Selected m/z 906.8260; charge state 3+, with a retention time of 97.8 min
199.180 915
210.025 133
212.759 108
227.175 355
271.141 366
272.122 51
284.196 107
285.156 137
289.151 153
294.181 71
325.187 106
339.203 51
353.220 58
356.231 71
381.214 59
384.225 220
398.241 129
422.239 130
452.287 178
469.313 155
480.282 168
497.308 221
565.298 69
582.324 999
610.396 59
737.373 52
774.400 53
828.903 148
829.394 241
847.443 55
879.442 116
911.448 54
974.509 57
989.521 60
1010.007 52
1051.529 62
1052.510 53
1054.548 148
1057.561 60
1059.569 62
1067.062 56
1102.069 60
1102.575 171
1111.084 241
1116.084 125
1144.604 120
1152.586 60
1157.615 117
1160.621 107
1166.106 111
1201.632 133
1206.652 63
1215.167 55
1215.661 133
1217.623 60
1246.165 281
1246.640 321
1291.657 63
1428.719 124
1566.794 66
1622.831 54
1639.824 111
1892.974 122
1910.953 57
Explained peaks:
199.180 a2+
227.175 b2+
271.141 y3-H2O+
272.122 y3-NH3+
284.196 b3+
285.156 internal LGN
289.151 y3+
294.181 internal PPV
325.187 internal PVQ
381.214 b4-NH3+
384.225 internal LGNV
398.241 b4+
422.239 internal PPVQ
469.313 a5+
480.282 b5-NH3+
497.308 b5+
565.298 y6-NH3+
582.324 y6+
610.396 b6+
774.400 y14-H2O++
1054.548 y19++
1059.569 b19-H2O++
1102.069 y20-H2O++
1102.575 y20-NH3++
1111.084 y20++
1144.604 y11+
1160.621 y21++
1206.652 b22-NH3++
1215.167 b22++
1215.661 b22++ isotope
1217.623 y22++
1246.165 y23++
1291.657 y12+
1428.719 y13+
Assignment: LLGNVLVC[Carbamidomethyl]VLAHHFGKEFTPPVQAA picked at isotope +1 - 90%
Mods: carbamidomethylation on C8; Matched intensity: 68%; Cleavages seen: 10 of 24; Source protein: Hemoglobin subunit beta (HBB, P68871); Protein's organism: Homo sapiens; Precursor neutral mass: 2717.456 Da (M+1 peak)

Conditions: The sample was prepared from Homo sapiens. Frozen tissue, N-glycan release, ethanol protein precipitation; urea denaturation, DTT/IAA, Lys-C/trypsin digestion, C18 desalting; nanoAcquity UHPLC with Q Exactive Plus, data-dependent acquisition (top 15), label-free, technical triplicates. Conditions of this sample: material: lung tissue; clinical group: lung adenocarcinoma tumor; method: nanoLC-MS/MS, Q Exactive Plus, data-dependent, label-free. Frag. method: HCD.